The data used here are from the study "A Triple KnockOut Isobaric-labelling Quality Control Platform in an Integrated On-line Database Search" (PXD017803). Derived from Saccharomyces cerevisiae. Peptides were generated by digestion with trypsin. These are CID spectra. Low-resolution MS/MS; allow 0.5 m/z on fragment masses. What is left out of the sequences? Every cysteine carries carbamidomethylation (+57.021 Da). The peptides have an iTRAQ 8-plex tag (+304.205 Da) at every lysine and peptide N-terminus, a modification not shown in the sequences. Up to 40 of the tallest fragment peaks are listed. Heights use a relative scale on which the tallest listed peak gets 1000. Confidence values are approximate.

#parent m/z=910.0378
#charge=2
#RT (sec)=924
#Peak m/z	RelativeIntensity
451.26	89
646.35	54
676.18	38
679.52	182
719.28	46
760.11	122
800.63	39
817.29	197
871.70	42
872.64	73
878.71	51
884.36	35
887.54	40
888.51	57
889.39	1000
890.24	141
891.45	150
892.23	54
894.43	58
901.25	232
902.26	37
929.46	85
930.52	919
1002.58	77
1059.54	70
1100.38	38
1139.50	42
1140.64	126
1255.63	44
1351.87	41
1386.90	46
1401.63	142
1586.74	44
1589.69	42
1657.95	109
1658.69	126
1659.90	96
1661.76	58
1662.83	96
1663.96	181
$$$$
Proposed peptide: LNNNGIPINNK - 99%
Chemical formula: C65[13C]14H135N23[15N]2O23 | Monoisotopic mass: 1818.0573 Da | Matched intensity: 63% | Bond coverage: 7 of 10 | Order taken from the database: P7-I8
Matched peaks: 451.26 y1, 646.35 b3, 679.52 y3, 817.29 b5, 889.39 y5, 890.24 y5 isotope, 901.25 prec-H2O^2, 930.52 b6, 1002.58 y6, 1059.54 y7, 1140.64 b8, 1401.63 y10